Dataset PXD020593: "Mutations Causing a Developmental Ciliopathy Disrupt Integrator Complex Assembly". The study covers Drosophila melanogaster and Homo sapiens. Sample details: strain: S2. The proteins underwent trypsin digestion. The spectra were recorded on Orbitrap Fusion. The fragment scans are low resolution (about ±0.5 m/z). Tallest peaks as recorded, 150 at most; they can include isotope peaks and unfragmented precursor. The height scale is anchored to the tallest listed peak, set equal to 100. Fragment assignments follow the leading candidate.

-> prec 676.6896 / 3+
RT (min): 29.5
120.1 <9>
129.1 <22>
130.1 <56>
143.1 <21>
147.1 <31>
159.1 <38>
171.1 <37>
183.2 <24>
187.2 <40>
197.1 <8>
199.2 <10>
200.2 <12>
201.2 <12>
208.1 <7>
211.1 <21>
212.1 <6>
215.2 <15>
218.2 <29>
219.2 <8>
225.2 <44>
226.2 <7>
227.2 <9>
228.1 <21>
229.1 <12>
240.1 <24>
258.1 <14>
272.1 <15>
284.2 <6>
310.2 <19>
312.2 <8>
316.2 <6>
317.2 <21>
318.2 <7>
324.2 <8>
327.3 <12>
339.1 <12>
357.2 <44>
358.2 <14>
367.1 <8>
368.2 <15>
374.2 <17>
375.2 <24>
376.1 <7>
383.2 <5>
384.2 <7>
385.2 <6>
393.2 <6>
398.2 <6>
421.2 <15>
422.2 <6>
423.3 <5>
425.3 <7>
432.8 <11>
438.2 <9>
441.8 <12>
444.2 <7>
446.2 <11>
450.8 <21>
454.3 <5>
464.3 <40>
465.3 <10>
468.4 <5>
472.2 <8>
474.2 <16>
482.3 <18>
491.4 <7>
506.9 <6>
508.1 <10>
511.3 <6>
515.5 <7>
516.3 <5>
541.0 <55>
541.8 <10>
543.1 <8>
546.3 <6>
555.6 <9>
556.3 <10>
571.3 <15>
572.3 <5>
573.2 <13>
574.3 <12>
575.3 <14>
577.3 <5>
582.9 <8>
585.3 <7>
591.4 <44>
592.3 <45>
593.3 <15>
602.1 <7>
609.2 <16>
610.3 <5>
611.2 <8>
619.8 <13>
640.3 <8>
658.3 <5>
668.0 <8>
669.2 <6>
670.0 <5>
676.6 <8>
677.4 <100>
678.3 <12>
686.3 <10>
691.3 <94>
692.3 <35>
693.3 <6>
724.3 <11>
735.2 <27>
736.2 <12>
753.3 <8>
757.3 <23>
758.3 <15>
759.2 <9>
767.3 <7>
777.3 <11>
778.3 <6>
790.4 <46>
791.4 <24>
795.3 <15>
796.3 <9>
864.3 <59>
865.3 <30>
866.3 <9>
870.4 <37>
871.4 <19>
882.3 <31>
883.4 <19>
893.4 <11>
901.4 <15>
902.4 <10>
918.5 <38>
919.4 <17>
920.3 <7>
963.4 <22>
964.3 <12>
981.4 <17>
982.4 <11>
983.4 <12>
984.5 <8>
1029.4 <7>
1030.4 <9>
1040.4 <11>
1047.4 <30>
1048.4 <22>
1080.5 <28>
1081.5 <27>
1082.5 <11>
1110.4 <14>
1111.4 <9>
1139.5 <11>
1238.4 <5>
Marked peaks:
ion	m/z
y1 +K	147.1
y2 +A	218.2
y3 +V	317.2
y4 +F	464.3
y5 +Q	592.3
y6 +V	691.3
y7 +V	790.4
y8 +Q	918.5
y9 +E	1047.4
b2 +SH	225.2
b4 +PV	421.2
b4^2	211.1
b5 +S	508.1
b6 +T	609.2
b7 +W	795.3
b7^2	398.2
b8 +S	882.3
b8^2	441.8
b9 +V	981.4
b9^2	491.4
b10 +E	1110.4
b11 +Q	1238.4
b11^2	619.8
y5-17	575.3
b7-18	777.3
b8-18	864.3
a2	197.1
F immonium	120.1
W immonium	159.1
b4 isotope	422.2
y4 isotope	465.3
y5 isotope	593.3
b6 isotope	610.3
y6 isotope	692.3
b7-18 isotope	778.3
y7 isotope	791.4
b7 isotope	796.3
b8-18 isotope	865.3
b8 isotope	883.4
y8 isotope	919.4
b9 isotope	982.4
y9 isotope	1048.4
b10 isotope	1111.4
Suggested sequence: SHPVSTWSVEQVVQFVAK
Confidence: 0.99
Elemental formula: C93H142N24O27
Calculated mass: 2027.0476 Da
Matched intensity: 39%
Backbone bonds with an ion: 15 of 17
Protein match: EG:100G10.6 protein (Lint-O, O76866)
Precursor neutral mass: 2027.047 Da
Order not shown by the fragments: S1-H2, P3-V4